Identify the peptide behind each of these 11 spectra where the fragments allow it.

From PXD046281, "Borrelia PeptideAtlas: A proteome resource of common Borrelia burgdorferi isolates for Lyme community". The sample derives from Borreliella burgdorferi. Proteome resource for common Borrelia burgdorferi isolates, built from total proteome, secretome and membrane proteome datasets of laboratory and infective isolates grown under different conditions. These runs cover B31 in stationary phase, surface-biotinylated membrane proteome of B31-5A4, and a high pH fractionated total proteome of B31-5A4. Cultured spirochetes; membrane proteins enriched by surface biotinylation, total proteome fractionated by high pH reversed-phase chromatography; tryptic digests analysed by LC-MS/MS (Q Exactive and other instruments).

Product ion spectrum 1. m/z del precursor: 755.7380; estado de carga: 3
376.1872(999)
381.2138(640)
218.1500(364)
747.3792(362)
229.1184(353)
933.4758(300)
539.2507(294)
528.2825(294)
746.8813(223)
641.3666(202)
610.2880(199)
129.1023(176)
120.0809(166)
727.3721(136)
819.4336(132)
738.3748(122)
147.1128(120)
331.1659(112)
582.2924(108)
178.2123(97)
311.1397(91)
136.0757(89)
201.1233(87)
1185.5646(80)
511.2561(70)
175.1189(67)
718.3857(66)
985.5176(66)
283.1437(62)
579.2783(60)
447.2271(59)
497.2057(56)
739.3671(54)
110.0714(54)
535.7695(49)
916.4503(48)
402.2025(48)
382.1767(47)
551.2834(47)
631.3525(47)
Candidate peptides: not identified
Precursor neutral mass: 2264.192 Da

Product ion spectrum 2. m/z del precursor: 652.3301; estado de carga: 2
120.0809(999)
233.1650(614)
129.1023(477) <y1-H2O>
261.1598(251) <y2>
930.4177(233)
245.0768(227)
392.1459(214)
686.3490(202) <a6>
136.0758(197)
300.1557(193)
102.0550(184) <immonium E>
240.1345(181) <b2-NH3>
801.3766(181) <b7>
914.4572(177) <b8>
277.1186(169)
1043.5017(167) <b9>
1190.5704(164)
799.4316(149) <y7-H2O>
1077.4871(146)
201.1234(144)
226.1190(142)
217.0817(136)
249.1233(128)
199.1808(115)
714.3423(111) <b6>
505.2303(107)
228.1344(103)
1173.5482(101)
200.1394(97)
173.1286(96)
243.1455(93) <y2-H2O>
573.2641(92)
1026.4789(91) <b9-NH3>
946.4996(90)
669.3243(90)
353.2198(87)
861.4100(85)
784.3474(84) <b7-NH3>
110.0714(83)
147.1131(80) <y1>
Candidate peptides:
1) KQDN(deam)NLSIENK | low, 60%
2) KQDNN(deam)LSIENK | very low, 35%
3) KQ(deam)DNNLSIENK | very low, 5%
Precursor neutral mass: 1302.646 Da

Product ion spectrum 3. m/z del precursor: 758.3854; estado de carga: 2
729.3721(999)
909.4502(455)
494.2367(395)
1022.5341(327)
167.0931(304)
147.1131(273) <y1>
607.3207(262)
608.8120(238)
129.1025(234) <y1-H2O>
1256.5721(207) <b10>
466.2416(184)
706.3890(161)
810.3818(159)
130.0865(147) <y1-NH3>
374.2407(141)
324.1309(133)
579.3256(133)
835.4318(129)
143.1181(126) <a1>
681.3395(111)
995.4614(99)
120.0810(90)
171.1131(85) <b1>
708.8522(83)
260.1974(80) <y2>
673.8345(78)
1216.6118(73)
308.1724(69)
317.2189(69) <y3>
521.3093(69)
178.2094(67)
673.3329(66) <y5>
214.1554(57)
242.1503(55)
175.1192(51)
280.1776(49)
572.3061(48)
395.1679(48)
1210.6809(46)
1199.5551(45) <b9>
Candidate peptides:
1) (ac)-KSRLN(deam)NSY(ph)IGIK | moderate, 70%
2) (ac)-KS(ph)RLNN(deam)SYIGIK | very low, 10%
3) (ac)-KS(ph)RLN(deam)NSYIGIK | very low, 5%
4) another sequence or form | very low, 15%
Precursor neutral mass: 1514.756 Da

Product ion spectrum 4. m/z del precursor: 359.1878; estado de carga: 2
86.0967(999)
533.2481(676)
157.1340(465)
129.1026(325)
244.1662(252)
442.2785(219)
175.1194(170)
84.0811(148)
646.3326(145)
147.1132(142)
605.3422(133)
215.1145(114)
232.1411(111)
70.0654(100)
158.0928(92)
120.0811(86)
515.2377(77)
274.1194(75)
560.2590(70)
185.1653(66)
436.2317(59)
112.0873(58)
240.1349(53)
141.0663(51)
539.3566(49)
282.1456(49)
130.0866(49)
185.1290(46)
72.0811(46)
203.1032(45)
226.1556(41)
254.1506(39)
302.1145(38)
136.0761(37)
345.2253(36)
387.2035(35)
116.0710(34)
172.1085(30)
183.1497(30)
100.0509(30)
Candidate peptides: no peptide assigned
Precursor neutral mass: 716.361 Da

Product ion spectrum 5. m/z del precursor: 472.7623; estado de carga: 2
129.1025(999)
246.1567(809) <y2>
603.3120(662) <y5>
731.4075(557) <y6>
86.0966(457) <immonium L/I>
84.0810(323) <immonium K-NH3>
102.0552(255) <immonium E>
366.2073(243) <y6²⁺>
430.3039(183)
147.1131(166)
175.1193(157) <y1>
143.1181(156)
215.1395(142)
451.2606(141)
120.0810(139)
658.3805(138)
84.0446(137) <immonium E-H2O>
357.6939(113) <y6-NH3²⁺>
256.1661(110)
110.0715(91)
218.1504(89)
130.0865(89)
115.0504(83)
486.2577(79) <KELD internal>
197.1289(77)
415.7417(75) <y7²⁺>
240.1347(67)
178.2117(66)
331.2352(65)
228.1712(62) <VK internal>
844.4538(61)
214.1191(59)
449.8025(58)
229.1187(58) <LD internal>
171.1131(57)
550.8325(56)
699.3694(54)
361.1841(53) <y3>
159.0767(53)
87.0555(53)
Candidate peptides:
1) (ac)-AVKELDAR at M+1 | high, 90%
Precursor neutral mass: 943.510 Da (M+1 peak)

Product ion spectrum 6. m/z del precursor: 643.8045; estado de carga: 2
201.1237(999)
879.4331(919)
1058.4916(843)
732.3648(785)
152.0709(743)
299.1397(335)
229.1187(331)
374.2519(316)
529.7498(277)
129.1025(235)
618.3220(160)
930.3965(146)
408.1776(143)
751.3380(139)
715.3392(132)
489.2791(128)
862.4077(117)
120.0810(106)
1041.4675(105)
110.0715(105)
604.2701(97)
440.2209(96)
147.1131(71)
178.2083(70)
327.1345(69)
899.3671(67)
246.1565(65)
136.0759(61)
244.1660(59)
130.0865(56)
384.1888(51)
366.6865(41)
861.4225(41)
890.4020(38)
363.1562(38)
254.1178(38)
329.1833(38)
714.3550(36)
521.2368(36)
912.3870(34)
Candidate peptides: no reliable match
Precursor neutral mass: 1285.594 Da

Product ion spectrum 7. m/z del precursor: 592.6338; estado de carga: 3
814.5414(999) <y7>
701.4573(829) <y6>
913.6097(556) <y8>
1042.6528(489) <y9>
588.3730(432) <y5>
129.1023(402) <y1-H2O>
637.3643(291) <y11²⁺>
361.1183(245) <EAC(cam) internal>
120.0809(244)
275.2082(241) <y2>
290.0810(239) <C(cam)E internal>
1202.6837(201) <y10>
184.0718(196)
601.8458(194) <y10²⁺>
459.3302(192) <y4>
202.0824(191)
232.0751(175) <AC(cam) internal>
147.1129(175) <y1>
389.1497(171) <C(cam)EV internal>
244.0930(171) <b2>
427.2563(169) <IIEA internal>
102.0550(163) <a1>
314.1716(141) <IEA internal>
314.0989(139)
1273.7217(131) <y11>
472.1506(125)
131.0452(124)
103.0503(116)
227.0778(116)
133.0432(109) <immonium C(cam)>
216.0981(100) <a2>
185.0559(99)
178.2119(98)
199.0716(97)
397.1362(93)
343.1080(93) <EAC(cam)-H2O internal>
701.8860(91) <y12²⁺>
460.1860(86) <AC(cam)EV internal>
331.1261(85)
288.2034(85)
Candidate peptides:
1) (ac)-SNEEAC(cam)EVIIEAIKK at M+1 | very high, 98%
Precursor neutral mass: 1774.880 Da (M+1 peak)

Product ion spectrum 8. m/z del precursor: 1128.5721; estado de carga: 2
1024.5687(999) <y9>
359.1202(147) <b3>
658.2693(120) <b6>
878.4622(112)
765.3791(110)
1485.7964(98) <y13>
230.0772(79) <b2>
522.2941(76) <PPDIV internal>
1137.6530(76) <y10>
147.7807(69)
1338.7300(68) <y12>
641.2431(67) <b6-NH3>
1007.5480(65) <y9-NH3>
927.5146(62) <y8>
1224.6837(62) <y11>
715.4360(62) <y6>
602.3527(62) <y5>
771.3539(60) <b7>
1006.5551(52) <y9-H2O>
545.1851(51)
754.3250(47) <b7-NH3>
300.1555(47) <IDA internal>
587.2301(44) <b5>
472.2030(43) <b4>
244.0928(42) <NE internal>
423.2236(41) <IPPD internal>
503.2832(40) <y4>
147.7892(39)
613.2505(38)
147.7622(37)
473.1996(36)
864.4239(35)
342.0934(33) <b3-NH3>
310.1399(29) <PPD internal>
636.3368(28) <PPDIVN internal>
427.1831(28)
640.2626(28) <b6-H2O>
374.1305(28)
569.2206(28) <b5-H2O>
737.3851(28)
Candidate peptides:
1) NN(deam)EIDAIFNSIPPDIVNEIK | low, 60%
2) N(deam)NEIDAIFNSIPPDIVNEIK | very low, 35%
Precursor neutral mass: 2255.130 Da

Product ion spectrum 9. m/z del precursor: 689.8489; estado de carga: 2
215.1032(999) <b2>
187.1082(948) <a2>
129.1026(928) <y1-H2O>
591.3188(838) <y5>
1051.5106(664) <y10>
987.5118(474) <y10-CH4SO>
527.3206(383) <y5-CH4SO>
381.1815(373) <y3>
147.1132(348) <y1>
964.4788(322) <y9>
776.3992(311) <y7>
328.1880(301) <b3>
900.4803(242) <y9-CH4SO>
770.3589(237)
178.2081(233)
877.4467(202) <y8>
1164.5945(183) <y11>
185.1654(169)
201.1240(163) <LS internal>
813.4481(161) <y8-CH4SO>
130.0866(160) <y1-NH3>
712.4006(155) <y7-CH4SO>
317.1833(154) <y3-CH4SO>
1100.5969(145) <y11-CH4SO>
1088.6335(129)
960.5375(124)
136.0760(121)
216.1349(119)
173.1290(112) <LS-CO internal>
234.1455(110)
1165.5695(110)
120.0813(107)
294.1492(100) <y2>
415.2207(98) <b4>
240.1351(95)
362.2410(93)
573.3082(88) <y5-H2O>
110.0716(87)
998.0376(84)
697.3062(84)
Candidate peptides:
1) DVLSSTGQPISM(ox)K | very high, 99%
Mass error: +1.6 ppm | Precursor neutral mass: 1377.683 Da

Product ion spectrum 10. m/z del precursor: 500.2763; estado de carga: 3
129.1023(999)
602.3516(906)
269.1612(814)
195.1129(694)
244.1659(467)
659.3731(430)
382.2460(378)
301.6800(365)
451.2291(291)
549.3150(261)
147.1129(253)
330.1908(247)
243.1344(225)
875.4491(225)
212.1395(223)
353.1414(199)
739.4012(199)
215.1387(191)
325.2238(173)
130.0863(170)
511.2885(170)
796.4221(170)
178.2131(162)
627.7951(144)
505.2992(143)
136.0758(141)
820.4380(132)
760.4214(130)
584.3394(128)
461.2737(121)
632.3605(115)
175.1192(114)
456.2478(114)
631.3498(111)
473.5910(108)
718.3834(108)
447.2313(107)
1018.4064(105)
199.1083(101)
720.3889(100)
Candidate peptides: no peptide assigned
Precursor neutral mass: 1497.807 Da

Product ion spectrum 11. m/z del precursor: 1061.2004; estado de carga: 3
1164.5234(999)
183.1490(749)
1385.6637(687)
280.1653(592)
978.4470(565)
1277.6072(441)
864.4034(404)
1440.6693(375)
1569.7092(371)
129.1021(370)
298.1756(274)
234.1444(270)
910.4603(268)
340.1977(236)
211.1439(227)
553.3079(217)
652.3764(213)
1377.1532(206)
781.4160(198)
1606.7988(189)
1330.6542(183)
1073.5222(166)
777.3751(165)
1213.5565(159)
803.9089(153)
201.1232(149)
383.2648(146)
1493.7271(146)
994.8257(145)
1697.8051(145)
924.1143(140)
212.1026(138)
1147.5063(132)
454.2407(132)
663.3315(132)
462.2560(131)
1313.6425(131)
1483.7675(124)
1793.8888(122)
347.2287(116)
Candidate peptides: no confident match
Precursor neutral mass: 3180.579 Da